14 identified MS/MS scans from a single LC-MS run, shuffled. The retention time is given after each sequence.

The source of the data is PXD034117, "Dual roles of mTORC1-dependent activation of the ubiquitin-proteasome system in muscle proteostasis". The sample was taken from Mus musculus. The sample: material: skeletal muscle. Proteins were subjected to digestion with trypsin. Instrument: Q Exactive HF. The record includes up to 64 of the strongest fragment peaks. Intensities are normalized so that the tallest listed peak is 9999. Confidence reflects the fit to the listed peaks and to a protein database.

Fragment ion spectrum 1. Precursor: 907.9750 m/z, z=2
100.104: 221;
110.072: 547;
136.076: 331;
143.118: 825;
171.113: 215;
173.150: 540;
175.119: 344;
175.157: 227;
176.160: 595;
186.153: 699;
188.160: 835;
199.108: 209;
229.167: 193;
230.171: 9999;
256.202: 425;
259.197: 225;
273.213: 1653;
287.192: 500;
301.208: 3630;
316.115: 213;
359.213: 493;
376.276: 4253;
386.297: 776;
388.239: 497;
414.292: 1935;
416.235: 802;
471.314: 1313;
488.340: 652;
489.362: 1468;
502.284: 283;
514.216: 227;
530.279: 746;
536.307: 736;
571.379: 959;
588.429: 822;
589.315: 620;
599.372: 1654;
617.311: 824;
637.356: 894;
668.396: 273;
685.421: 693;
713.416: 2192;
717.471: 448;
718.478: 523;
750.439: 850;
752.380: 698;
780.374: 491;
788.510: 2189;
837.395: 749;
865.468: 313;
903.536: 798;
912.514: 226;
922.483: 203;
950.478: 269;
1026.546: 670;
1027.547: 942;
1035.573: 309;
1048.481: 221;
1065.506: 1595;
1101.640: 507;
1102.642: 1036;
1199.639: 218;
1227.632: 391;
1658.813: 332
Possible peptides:
1. (tmt)-GENSYGLDITC(cam)K(tmt) (confidence 99%)
Annotation: 230.171: tag ion; 376.276: y1+; 1065.506: b8+; 637.356: y3+; 750.439: y4+; 617.311: b4+; 416.235: b2+; 837.395: b6+; 530.279: b3+; 536.307: y2+; 752.380: a5+; 589.315: a4+; 287.192: b1+; 388.239: a2+; 780.374: b5+; 136.076: immonium Y; 865.468: y5+; 1035.573: y7+; 502.284: a3+; 950.478: b7+; 259.197: a1+; 1048.481: b8-NH3+; 922.483: a7+
Elution time: 53.6 minutes

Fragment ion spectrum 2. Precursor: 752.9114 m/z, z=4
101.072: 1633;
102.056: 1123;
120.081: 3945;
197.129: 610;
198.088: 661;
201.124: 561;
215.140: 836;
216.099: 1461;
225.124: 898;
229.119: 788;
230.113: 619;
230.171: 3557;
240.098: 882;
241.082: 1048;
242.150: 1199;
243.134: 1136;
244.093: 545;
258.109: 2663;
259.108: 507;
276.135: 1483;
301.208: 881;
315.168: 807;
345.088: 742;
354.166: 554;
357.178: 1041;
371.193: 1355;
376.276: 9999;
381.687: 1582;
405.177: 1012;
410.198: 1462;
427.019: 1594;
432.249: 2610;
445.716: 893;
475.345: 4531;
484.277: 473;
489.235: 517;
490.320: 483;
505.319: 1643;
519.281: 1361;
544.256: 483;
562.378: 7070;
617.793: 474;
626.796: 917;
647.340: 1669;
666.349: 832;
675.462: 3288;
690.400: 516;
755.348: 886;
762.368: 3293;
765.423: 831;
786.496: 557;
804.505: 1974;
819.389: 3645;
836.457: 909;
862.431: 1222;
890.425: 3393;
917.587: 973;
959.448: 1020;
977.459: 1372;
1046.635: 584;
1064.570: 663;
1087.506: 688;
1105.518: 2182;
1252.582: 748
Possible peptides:
1. (tmt)-AMSQDGASQFQEVILQELELSVK(tmt) (confidence 99%)
Annotation: 376.276: y1+; 562.378: y3+; 475.345: y2+; 120.081: immonium F; 819.389: b6+; 230.171: tag ion; 890.425: b7+; 762.368: b5+; 675.462: y4+; 258.109: internal QE; 432.249: b2+; 1105.518: b9+; 804.505: y5+; 647.340: b4+; 101.072: immonium Q; 276.135: internal QF; 216.099: internal SQ; 977.459: b8+; 519.281: b3+; 371.193: internal LQE; 862.431: a7+; 242.150: internal LQ; 243.134: internal EL; 102.056: immonium E; 357.178: internal QEV; 959.448: b8-H2O+; 405.177: internal FQE; 917.587: y6+; 225.124: internal EL-H2O; 240.098: internal QE-H2O; 301.208: b1+; 215.140: internal EL-CO; 229.119: internal EV; 1252.582: b10+; 1087.506: b9-H2O+; 198.088: internal SQ-H2O; 230.113: internal QE-CO; 1046.635: y7+; 201.124: internal LS; 786.496: y5-H2O+; 244.093: internal QD; 484.277: internal ILQE
Elution time: 96.0 minutes

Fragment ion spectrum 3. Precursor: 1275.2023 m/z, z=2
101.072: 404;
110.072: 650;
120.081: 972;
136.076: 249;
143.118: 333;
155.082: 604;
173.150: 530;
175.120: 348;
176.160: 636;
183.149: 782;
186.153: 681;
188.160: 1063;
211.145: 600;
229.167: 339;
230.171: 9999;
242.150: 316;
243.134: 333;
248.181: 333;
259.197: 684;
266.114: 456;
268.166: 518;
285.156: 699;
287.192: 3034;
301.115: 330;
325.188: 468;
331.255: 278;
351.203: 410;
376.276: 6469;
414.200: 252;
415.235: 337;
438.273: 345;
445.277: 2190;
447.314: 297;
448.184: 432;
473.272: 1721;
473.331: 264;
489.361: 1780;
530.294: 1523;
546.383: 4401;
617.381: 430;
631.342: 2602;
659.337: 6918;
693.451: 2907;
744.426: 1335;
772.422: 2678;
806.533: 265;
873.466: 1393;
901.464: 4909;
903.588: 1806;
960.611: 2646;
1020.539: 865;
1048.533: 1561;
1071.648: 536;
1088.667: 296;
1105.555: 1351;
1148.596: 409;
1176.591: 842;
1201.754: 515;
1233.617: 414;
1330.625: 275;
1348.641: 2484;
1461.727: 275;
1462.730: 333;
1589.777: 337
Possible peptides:
1. (tmt)-GWGELEFGAGDLQGPLFGLK(tmt) (confidence 99%)
Annotation: 230.171: tag ion; 659.337: b4+; 376.276: y1+; 901.464: b6+; 546.383: y3+; 287.192: b1+; 693.451: y4+; 772.422: b5+; 960.611: y7+; 631.342: a4+; 1348.641: b11+; 445.277: a2+; 903.588: y6+; 489.361: y2+; 473.272: b2+; 1048.533: b7+; 530.294: b3+; 873.466: a6+; 1105.555: b8+; 744.426: a5+; 120.081: immonium F; 1020.539: a7+; 1176.591: b9+; 183.149: internal PL-CO; 259.197: a1+; 155.082: internal GP; 211.145: internal PL; 1071.648: y8-NH3+; 268.166: internal GPL; 1201.754: y9+; 1233.617: b10+; 1148.596: a9+; 101.072: immonium Q; 1589.777: b13+; 415.235: internal GPLF; 243.134: internal EL; 1462.730: b12+ 13C; 301.115: internal GAGD; 242.150: internal LQ; 1088.667: y8+; 1461.727: b12+; 1330.625: b11-H2O+; 806.533: y5+; 414.200: internal GDLQ
Elution time: 93.4 minutes

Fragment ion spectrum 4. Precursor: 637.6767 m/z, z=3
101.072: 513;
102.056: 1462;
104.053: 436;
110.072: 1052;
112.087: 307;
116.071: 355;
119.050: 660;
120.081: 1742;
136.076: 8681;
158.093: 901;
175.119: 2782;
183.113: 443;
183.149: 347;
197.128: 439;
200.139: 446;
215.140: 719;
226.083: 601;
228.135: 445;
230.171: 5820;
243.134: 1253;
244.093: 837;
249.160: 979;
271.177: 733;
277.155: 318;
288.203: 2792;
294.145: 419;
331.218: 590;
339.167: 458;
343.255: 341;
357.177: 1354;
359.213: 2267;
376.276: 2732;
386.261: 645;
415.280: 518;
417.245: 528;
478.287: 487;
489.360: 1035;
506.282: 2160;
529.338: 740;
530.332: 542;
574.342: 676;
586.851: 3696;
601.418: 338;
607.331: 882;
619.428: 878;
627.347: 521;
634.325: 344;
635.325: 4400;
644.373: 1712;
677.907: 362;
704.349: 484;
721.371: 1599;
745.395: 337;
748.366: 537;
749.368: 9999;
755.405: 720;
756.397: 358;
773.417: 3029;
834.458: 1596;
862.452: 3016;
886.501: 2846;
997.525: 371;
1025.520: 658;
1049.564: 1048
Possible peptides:
1. (tmt)-EFENLYIENLELR (confidence 99%)
Annotation: 749.368: b4+; 136.076: immonium Y; 230.171: tag ion; 635.325: b3+; 773.417: y6+; 862.452: b5+; 886.501: y7+; 288.203: y2+; 175.119: y1+; 359.213: b1+; 506.282: b2+; 120.081: immonium F; 644.373: y5+; 721.371: a4+; 834.458: a5+; 102.056: immonium E; 357.177: internal ENL; 243.134: internal IE; 1049.564: y8+; 249.160: internal LY-CO; 158.093: y1-NH3+; 607.331: a3+; 244.093: internal EN; 271.177: y2-NH3+; 755.405: y6-H2O+; 215.140: internal IE-CO; 1025.520: b6+; 226.083: internal EN-H2O; 331.218: a1+; 530.332: y4+; 417.245: y3+; 627.347: y5-NH3+; 478.287: a2+; 339.167: internal ENL-H2O; 200.139: internal NL-CO; 228.135: internal NL; 997.525: a6+; 756.397: y6-NH3+; 277.155: internal LY; 112.087: immonium R-NH3
Elution time: 80.2 minutes

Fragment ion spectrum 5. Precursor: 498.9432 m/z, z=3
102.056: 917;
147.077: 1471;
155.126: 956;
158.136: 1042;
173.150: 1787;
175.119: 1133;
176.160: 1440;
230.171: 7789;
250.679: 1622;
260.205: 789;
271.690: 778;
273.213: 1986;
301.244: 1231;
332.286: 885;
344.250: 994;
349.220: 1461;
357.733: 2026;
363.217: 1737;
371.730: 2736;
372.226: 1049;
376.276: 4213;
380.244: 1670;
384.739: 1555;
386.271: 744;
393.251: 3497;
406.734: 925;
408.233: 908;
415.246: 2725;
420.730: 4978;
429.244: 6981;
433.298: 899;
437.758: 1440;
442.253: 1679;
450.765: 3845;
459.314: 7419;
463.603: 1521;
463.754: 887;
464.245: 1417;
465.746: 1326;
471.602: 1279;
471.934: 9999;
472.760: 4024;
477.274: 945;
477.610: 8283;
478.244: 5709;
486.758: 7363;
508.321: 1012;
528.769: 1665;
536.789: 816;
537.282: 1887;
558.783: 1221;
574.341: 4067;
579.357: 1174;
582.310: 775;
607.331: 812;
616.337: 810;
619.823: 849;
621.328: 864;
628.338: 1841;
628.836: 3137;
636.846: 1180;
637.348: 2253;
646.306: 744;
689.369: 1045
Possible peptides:
1. (tmt)-RRAEDDM(ox)K(tmt) (confidence 99%)
Annotation: 477.610: parent-CH4SO+++; 230.171: tag ion; 459.314: y2-CH4SO+; 486.758: b6++; 429.244: b5++; 478.244: b6-NH3++; 420.730: b5-NH3++; 376.276: y1+; 574.341: y3-CH4SO+; 371.730: b4++; 363.217: b4-NH3++; 689.369: y4-CH4SO+; 102.056: immonium E; 271.690: b2++; 386.271: b1+
Elution time: 18.4 minutes

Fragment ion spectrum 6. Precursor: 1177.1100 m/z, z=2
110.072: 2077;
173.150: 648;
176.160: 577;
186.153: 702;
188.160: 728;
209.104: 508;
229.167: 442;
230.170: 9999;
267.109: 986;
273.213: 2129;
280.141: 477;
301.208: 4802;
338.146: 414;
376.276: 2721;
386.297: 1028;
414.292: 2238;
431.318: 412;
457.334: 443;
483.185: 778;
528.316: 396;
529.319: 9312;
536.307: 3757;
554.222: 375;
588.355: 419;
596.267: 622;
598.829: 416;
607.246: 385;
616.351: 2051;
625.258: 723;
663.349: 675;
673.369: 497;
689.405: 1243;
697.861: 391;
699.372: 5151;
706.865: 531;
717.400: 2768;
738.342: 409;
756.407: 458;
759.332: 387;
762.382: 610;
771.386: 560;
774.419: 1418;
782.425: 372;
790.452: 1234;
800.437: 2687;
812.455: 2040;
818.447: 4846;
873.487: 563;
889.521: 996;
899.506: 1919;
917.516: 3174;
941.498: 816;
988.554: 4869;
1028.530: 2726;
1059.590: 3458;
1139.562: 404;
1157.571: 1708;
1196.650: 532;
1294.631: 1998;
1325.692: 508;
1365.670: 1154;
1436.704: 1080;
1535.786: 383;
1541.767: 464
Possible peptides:
1. (tmt)-ALDSTTVAAHESEIYC(cam)K(tmt) (confidence 99%)
Annotation: 230.170: tag ion; 529.319: b3+; 699.372: y3+; 988.554: b8+; 818.447: b6+; 301.208: b1+; 536.307: y2+; 1059.590: b9+; 917.516: b7+; 717.400: b5+; 1028.530: y6+; 376.276: y1+; 800.437: b6-H2O+; 414.292: b2+; 273.213: a1+; 110.072: immonium H; 616.351: b4+; 812.455: y4+; 1294.631: y8+; 899.506: b7-H2O+; 1157.571: y7+; 689.405: a5+; 790.452: a6+; 1365.670: y9+; 1436.704: y10+; 386.297: a2+; 889.521: a7+; 267.109: internal HE; 941.498: y5+; 483.185: internal HESE; 663.349: b11++; 762.382: b13-H2O++; 771.386: b13++; 1196.650: b10+; 706.865: b12++; 209.104: internal AH; 1325.692: b11+; 280.141: internal AAH; 1541.767: b13+; 588.355: a4+; 598.829: b10++; 338.146: internal AHE; 1139.562: y7-H2O+; 697.861: b12-H2O++; 1535.786: y11+
Elution time: 45.9 minutes

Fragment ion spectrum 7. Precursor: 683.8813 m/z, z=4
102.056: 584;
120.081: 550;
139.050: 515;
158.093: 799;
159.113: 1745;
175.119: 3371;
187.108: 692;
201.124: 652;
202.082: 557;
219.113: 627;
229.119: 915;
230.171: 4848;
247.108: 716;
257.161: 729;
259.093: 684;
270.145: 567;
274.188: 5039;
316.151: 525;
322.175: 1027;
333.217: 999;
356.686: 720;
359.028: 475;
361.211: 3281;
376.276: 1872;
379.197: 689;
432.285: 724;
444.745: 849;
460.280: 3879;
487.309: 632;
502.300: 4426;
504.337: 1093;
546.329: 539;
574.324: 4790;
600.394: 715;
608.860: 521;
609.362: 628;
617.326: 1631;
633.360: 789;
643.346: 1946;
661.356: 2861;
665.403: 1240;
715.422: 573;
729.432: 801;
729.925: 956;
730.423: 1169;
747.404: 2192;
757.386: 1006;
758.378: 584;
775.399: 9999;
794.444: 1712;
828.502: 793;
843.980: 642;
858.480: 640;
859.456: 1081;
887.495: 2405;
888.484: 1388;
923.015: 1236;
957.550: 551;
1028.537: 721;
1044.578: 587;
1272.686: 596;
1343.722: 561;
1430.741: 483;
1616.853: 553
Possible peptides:
1. (tmt)-MVNSNLASVEELK(tmt)EIDVEVR (confidence 99%)
Annotation: 775.399: b5+; 274.188: y2+; 230.171: tag ion; 574.324: b3+; 502.300: y4+; 460.280: b2+; 175.119: y1+; 361.211: b1+; 661.356: b4+; 887.495: y13++; 747.404: a5+; 643.346: b4-H2O+; 159.113: internal SV-CO; 794.444: y11++; 617.326: y5+; 888.484: b6+; 665.403: y9++; 923.015: y14++; 730.423: y10++ 13C; 859.456: y7+; 757.386: b5-H2O+; 333.217: a1+; 729.925: y10++; 229.119: internal VE; 729.432: internal EELK(tmt); 158.093: y1-NH3+; 633.360: a4+; 257.161: y2-NH3+; 432.285: a2+; 1028.537: b8-H2O+; 600.394: internal ELK(tmt); 187.108: internal SV; 259.093: internal EE; 201.124: internal VE-CO; 843.980: y12++; 487.309: internal K(tmt)E; 609.362: y8++ 13C; 102.056: immonium E; 758.378: b5-NH3+; 715.422: internal K(tmt)EID; 202.082: internal NS; 546.329: a3+; 316.151: internal SVE; 608.860: y8++
Elution time: 76.2 minutes

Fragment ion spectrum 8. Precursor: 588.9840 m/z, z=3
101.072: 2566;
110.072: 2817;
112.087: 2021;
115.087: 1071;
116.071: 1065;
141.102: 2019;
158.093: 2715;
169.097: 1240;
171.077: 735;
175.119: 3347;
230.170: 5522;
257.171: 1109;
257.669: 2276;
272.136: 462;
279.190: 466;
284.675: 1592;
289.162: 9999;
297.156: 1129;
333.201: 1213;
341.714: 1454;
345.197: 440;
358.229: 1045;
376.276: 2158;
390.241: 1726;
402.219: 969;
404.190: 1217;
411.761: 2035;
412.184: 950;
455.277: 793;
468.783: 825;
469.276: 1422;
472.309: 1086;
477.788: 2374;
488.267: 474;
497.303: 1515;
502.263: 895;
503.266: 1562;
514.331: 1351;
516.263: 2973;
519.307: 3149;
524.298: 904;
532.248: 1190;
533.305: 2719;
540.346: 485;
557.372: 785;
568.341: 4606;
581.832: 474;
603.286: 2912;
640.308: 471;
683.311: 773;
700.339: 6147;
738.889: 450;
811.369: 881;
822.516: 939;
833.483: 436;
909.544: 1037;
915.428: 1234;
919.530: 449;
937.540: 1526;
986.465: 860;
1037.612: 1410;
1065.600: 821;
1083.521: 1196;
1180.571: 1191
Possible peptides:
1. (tmt)-QRAPPASQPAQDGGR (confidence 99%)
Annotation: 289.162: y3+; 700.339: y7+; 230.170: tag ion; 568.341: b3-NH3+; 175.119: y1+; 603.286: y6+; 533.305: b8++; 158.093: y1-NH3+; 101.072: immonium Q; 257.669: b2++; 112.087: immonium R-NH3; 141.102: internal AP-CO; 390.241: b5++; 284.675: b3-NH3++; 937.540: b7+; 497.303: b2-NH3+; 341.714: b4++; 469.276: b7++; 1037.612: a8+; 514.331: b2+; 169.097: internal AP; 915.428: y9+; 404.190: y4+; 333.201: b4-NH3++; 1083.521: y11+; 1180.571: y12+; 532.248: y5+; 297.156: internal QPA; 358.229: b1+; 909.544: a7+; 412.184: internal PAQD; 524.298: b8-H2O++; 811.369: y8-NH3+; 986.465: y10+; 1065.600: b8+; 557.372: a3+; 683.311: y7-NH3+; 581.832: b9++; 272.136: y3-NH3+; 738.889: b12++; 919.530: b7-H2O+; 833.483: b6-NH3+
Elution time: 16.0 minutes

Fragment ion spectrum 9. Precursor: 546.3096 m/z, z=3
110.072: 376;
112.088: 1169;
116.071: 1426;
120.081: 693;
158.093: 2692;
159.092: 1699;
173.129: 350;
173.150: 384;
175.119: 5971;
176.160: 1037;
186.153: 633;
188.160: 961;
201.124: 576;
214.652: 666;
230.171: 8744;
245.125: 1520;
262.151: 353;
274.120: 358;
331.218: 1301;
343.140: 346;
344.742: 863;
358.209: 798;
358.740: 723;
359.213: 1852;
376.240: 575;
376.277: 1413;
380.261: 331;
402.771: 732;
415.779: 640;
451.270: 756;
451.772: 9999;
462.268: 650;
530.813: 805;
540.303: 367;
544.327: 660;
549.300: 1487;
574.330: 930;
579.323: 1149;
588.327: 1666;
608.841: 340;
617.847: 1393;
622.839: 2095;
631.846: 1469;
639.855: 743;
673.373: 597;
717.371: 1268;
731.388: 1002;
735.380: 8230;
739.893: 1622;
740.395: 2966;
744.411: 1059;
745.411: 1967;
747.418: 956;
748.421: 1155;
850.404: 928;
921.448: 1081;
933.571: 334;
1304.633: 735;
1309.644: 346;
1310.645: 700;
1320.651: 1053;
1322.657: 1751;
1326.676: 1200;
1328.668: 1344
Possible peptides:
1. (tmt)-EK(tmt)ADWSSLSR (confidence 99%)
Annotation: 451.772: b4++; 230.171: tag ion; 735.380: y6+; 175.119: y1+; 158.093: y1-NH3+; 622.839: b7-H2O++; 359.213: b1+; 159.092: immonium W; 588.327: b6++; 245.125: y2-NH3+; 549.300: y5+; 631.846: b7++; 331.218: a1+; 717.371: y6-H2O+; 112.088: immonium R-NH3; 579.323: b6-H2O++; 921.448: y8+; 850.404: y7+; 358.209: y3-NH3+; 639.855: y9++; 358.740: b2++; 544.327: internal K(tmt)AD; 462.268: y4+; 201.124: internal SL; 540.303: parent-H2O+++; 274.120: internal WS; 262.151: y2+; 173.129: internal SL-CO
Elution time: 39.5 minutes

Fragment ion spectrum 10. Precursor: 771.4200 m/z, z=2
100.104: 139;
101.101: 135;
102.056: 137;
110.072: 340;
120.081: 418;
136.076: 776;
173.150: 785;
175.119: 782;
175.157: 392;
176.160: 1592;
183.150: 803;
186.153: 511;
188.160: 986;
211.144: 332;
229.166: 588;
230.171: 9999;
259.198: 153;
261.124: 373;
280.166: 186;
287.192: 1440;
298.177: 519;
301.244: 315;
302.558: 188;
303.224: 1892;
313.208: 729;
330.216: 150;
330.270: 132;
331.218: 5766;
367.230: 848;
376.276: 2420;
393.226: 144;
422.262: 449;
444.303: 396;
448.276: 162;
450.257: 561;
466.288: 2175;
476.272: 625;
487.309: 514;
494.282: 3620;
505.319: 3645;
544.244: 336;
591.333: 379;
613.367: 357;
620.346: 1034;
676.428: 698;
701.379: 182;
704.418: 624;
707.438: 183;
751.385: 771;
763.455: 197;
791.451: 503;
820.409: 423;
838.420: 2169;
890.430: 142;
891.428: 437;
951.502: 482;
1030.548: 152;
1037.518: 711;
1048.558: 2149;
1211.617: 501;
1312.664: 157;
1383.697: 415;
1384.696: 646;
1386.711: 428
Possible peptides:
1. (tmt)-TYPISMDEK(tmt) (confidence 99%)
Annotation: 230.171: tag ion; 331.218: b1+; 505.319: y2+; 494.282: b2+; 376.276: y1+; 466.288: a2+; 838.420: y5+; 1048.558: y7+; 303.224: a1+; 620.346: y3+; 183.150: internal PI-CO; 136.076: immonium Y; 751.385: y4+; 1037.518: b7+; 676.428: a4+; 476.272: b2-H2O+; 704.418: b4+; 298.177: internal PIS; 487.309: y2-H2O+; 791.451: b5+; 1211.617: y8+; 951.502: y6+; 820.409: y5-H2O+; 591.333: b3+; 261.124: internal YP; 544.244: internal PISMD; 211.144: internal PI; 763.455: a5+; 280.166: internal PIS-H2O; 1030.548: y7-H2O+; 102.056: immonium E
Elution time: 48.7 minutes

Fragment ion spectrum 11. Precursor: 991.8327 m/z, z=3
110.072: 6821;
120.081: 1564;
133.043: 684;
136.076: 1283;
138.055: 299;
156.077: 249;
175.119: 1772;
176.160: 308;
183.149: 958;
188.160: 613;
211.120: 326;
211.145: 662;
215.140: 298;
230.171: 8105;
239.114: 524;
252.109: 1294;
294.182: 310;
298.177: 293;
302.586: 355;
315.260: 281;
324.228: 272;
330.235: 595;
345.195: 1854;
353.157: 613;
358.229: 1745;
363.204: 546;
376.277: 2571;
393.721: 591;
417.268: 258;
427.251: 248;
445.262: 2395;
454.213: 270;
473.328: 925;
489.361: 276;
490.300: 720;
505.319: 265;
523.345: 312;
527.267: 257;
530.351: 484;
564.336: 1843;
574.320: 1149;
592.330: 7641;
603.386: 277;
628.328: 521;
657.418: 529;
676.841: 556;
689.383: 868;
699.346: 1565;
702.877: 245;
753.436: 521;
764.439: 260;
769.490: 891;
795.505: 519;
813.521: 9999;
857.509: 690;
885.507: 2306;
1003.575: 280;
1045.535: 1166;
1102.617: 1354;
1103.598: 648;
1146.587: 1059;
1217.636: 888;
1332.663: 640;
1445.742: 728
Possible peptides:
1. (tmt)-QSFPPVC(cam)THNMLDDSSDPILTTIR (confidence 99%)
Annotation: 813.521: y7+; 230.171: tag ion; 592.330: b3+; 110.072: immonium H; 445.262: b2+; 885.507: b6+; 564.336: a3+; 175.119: y1+; 358.229: b1+; 699.346: b10++; 120.081: immonium F; 1102.617: y10+; 252.109: internal HN; 1045.535: b7+; 574.320: b3-H2O+; 1146.587: b8+; 183.149: internal PI-CO; 1217.636: y11+; 689.383: b4+; 1445.742: y13+; 490.300: y4+; 857.509: a6+; 133.043: immonium C(cam); 211.145: internal PI; 1332.663: y12+; 353.157: internal THN; 330.235: a1+; 239.114: internal TH; 795.505: y7-H2O+; 211.120: internal TH-CO; 294.182: internal PPV; 215.140: internal LT; 603.386: y5+; 324.228: internal PIL; 454.213: internal PPVC(cam); 417.268: a2+; 427.251: b2-H2O+
Elution time: 75.1 minutes

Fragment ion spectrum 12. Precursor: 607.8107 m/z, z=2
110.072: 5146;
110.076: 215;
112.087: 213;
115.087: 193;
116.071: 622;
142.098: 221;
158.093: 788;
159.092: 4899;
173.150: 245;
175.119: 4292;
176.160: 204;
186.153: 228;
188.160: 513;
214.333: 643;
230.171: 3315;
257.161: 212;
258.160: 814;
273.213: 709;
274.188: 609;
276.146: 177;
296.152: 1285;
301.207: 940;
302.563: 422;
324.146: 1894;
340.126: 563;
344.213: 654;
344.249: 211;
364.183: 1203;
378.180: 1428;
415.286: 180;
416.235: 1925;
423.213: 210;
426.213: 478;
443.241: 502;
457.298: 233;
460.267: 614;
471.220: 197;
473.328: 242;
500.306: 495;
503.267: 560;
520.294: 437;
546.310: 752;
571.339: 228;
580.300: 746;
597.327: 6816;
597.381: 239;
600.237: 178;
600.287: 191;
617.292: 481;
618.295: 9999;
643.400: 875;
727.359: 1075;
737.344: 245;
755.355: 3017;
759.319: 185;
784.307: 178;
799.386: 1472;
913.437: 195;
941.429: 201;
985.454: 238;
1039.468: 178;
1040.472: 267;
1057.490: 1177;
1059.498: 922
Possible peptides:
1. (tmt)-ADSDHWVR (confidence 99%)
Annotation: 618.295: b4+; 597.327: y4+; 110.072: immonium H; 159.092: immonium W; 175.119: y1+; 230.171: tag ion; 755.355: b5+; 416.235: b2+; 324.146: internal HW; 799.386: y6+; 378.180: b5++; 296.152: internal HW-CO; 727.359: a5+; 301.207: b1+; 158.093: y1-NH3+; 580.300: y4-NH3+; 273.213: a1+; 460.267: y3+; 274.188: y2+; 340.126: internal SDH; 503.267: b3+; 443.241: y3-NH3+; 737.344: b5-H2O+; 112.087: immonium R-NH3; 257.161: y2-NH3+; 423.213: internal HWV; 941.429: b6+; 471.220: b6++; 913.437: a6+; 600.287: b4-H2O+
Elution time: 23.0 minutes

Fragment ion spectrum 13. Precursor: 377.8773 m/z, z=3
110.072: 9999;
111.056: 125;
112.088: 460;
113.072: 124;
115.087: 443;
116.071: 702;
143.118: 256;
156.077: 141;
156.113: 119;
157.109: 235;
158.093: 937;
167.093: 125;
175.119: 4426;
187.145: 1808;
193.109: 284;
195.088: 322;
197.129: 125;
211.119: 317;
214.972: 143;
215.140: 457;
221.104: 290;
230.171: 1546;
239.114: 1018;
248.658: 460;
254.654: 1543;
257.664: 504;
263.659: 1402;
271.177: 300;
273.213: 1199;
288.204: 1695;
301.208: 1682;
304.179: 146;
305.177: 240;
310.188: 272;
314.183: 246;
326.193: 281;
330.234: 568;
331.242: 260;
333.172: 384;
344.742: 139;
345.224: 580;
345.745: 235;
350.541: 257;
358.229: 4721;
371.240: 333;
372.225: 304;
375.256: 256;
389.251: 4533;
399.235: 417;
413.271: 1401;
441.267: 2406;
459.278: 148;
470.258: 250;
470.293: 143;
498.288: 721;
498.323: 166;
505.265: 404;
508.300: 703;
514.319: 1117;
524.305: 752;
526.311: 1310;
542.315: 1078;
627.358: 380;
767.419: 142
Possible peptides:
1. (tmt)-AGM(ox)THTLR (confidence 99%)
Annotation: 110.072: immonium H; 358.229: b2+; 389.251: y3+; 175.119: y1+; 441.267: b3-CH4SO+; 187.145: internal TL-CO; 288.204: y2+; 301.208: b1+; 230.171: tag ion; 254.654: y4-H2O++; 263.659: y4++; 526.311: y4+; 273.213: a1+; 542.315: b4-CH4SO+; 239.114: internal TH; 158.093: y1-NH3+; 508.300: y4-H2O+; 330.234: a2+; 112.088: immonium R-NH3; 215.140: internal TL; 505.265: b3+; 627.358: y5+; 371.240: y3-H2O+; 211.119: internal TH-CO; 372.225: y3-NH3+; 271.177: y2-NH3+; 221.104: internal TH-H2O; 314.183: y5++; 305.177: y5-H2O++; 157.109: y1-H2O+; 767.419: y7-CH4SO+; 197.129: internal TL-H2O
Elution time: 18.4 minutes

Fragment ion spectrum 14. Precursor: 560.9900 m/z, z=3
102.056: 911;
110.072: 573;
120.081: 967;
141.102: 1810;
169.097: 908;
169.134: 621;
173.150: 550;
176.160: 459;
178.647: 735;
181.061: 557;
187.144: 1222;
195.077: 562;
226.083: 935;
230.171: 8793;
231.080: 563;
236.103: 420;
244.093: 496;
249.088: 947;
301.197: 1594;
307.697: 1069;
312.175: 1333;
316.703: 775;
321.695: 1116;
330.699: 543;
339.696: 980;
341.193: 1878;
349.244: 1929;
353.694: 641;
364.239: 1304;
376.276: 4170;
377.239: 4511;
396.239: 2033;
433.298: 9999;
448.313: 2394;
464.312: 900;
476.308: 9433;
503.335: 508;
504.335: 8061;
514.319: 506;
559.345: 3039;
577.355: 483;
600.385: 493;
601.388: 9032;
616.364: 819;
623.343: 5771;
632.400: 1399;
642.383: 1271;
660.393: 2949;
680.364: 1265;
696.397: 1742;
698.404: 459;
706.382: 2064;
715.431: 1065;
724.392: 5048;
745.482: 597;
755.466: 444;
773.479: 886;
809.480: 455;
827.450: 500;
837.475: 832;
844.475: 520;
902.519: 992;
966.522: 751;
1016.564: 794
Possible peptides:
1. (tmt)-FVM(ox)TIENPAGK(tmt) (confidence 90%)
Annotation: 433.298: y2+; 476.308: b2+; 601.388: y4+; 230.171: tag ion; 504.335: y3+; 623.343: b3+; 724.392: b4+; 377.239: b1+; 376.276: y1+; 559.345: b3-CH4SO+; 660.393: b4-CH4SO+; 448.313: a2+; 706.382: b4-H2O+; 349.244: a1+; 141.102: internal PA-CO; 696.397: a4+; 301.197: y4++; 715.431: y5+; 902.519: b6-CH4SO+; 120.081: immonium F; 226.083: internal EN-H2O; 102.056: immonium E; 169.097: internal PA; 773.479: b5-CH4SO+; 837.475: b5+; 1016.564: b7-CH4SO+; 966.522: b6+; 844.475: y6+; 827.450: y6-NH3+; 244.093: internal EN; 698.404: y5-NH3+; 809.480: a5+
Elution time: 53.9 minutes